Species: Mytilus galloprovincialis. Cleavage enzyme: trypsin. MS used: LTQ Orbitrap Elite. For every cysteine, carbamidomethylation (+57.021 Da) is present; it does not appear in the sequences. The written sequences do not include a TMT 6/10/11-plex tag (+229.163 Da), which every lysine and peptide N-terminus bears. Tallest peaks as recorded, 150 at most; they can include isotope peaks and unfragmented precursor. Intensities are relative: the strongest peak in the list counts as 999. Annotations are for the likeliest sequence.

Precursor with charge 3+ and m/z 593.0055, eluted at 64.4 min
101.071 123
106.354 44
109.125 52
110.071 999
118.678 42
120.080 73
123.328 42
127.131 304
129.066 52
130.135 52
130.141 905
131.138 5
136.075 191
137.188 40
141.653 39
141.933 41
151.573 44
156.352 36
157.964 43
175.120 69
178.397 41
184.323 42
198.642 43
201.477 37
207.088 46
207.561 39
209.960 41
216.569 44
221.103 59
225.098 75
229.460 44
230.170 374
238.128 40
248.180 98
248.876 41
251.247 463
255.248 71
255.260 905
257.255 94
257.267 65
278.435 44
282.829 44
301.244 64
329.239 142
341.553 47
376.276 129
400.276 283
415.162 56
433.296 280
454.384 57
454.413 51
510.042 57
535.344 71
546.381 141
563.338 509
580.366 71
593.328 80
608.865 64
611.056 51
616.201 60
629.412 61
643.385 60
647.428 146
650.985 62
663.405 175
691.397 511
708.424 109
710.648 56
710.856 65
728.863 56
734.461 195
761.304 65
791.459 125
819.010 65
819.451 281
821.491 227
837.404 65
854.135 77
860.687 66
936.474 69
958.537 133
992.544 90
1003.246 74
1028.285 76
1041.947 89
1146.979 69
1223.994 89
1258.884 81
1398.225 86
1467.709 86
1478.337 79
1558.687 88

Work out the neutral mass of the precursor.
Taking the proton mass 1.00728 off the m/z and then multiplying by 3 gives 1775.995 Da.

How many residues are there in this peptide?
It contains 12 residues.

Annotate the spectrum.
y1 376.276; y2 433.296; y3 546.381; y4 647.428; y5 734.461; y6 821.491; b1 329.239; b2 400.276; b3 563.338; b4 691.397; b5 819.451; y4-H2O 629.412; a1 301.244; a3 535.344; a4 663.405; a5 791.459; int(HS-H2O) 207.088; int(HS) 225.098; imm. Q 101.071; imm. H 110.071; imm. Y 136.075; intact tag 230.170; reporter ion 127.131; reporter ion 130.135; reporter ion 130.141; reporter ion 131.138

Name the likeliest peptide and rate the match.
#1 VAYQQHSSTLGK [secure, 99%]

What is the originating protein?
Septin (MGAL_10B044968, A0A8B6BFN0), residues 406 to 417.